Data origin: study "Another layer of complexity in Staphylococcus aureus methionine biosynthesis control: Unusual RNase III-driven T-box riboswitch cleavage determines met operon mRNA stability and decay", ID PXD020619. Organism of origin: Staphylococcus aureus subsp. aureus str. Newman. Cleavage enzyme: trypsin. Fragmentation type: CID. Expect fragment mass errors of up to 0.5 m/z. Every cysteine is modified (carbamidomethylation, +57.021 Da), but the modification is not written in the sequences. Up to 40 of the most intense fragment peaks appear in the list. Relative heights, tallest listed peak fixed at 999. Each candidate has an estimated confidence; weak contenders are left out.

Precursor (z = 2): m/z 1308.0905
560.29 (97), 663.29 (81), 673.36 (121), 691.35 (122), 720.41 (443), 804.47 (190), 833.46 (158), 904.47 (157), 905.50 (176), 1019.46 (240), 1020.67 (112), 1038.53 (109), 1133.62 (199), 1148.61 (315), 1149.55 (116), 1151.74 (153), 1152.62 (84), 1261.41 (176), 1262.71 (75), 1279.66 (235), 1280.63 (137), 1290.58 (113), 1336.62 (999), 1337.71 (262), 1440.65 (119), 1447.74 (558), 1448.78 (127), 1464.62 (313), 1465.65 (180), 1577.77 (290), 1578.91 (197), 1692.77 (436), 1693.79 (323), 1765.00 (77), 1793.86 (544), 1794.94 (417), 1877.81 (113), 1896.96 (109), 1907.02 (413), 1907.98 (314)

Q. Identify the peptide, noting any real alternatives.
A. EDSYTILTDIQGMEDALGDMDFK[Label:13C(6)15N(2)], almost certain

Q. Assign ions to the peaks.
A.
1336.62	y(12)
1793.86	y(16)
720.41	y(6)
1692.77	y(15)
1794.94	y(16) 13C
1907.02	y(17)
1693.79	y(15) 13C
1148.61	y(10)
1907.98	y(17) 13C
1464.62	y(13)
1577.77	y(14)
1337.71	y(12) 13C
1019.46	y(9)
1279.66	b(11) or y(11)
1133.62	b(10)-H2O
1578.91	y(14) 13C
804.47	b(7)-H2O
1465.65	y(13) 13C
905.50	b(8)-H2O
833.46	y(7)
904.47	y(8)
1151.74	b(10)
691.35	b(6)-H2O
1149.55	y(10) 13C
1877.81	b(17)-H2O
1038.53	b(9)
1152.62	b(10) 13C
663.29	y(5)
1765.00	b(16)-H2O

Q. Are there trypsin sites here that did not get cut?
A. There are none.